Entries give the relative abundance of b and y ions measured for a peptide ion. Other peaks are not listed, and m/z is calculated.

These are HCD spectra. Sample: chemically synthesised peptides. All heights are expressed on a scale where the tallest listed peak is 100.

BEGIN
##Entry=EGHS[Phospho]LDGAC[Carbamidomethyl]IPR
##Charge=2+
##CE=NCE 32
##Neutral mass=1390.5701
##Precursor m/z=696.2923
ProductMz	Height	label
175.119	19	y1
272.172	66	y2
324.130	34	b3
385.256	12	y3
545.286	22	y4
603.260	55	y10++
616.324	15	y5
631.771	10	y11++
673.345	100	y6
788.372	92	y7
901.456	56	y8
1068.454	18	y9
END

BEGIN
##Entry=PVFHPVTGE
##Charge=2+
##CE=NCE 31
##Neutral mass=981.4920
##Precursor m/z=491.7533
ProductMz	Height	label
148.060	64	y1
197.128	44	b2
205.082	66	y2
289.658	9	b5++
306.130	62	y3
339.192	27	b6++
344.197	18	b3
389.716	24	b7++
405.198	2	y4
418.227	15	b8++
481.256	100	b4
502.251	80	y5
578.309	20	b5
639.310	11	y6
677.377	51	b6
778.425	11	b7
786.378	34	y7
835.446	16	b8
885.446	24	y8
END

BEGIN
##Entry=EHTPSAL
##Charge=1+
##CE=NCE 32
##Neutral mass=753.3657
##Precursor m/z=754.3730
ProductMz	Height	label
132.102	2	y1
203.139	4	y2
267.109	100	b2
290.171	6	y3
368.156	78	b3
387.224	55	y4
488.271	20	y5
623.278	7	b6
625.330	3	y6
END